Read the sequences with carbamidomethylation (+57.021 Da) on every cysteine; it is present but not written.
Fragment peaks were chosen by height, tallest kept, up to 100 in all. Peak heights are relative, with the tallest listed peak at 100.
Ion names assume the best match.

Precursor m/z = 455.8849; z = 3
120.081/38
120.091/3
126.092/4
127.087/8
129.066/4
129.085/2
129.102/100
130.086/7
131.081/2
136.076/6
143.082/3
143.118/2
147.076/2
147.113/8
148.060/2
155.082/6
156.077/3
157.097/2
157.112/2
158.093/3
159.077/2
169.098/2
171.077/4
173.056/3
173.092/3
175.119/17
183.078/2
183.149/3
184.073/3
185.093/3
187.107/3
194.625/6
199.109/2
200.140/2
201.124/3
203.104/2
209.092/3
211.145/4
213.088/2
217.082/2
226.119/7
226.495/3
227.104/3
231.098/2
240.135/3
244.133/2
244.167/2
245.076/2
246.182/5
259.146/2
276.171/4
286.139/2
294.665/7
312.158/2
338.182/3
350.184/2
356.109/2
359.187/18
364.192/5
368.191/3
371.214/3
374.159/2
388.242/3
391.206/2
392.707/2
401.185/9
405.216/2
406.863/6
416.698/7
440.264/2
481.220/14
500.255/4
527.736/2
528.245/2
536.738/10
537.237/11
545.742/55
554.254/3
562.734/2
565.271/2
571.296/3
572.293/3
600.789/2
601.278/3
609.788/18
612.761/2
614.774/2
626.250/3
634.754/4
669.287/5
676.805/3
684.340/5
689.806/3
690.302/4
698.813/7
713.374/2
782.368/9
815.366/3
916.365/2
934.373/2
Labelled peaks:
545.742  y_9++
120.081  immonium F
609.788  y_10++
359.187  y_6++
175.119  y_1
481.220  y_8++
537.237  y_9-H2O++ M+1
536.738  y_9-H2O++
416.698  y_7++
294.665  y_5++
406.863  y_10+++
194.625  y_3++
276.171  b_2
500.255  y_4-NH3
571.296  y_5-NH3
388.242  y_3
601.278  y_10-NH3++
815.366  y_7-NH3
158.093  y_1-NH3
371.214  y_3-NH3
350.184  y_6-H2O++
259.146  y_4++
600.789  y_10-H2O++
217.082  int(ED-CO)
245.076  int(ED)
405.216  b_3
Top candidate: FKEEDEAEGRR
Assignment confidence: 0.99
Mods: none | Monoisotopic mass: 1364.6321 Da | Matched intensity: 42%

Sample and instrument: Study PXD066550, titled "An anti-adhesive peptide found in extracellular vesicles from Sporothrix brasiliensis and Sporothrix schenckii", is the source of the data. Biological source: Sporothrix sp. The proteins had been digested by trypsin. MS2 spectra: HCD, acquired on Orbitrap Exploris 480.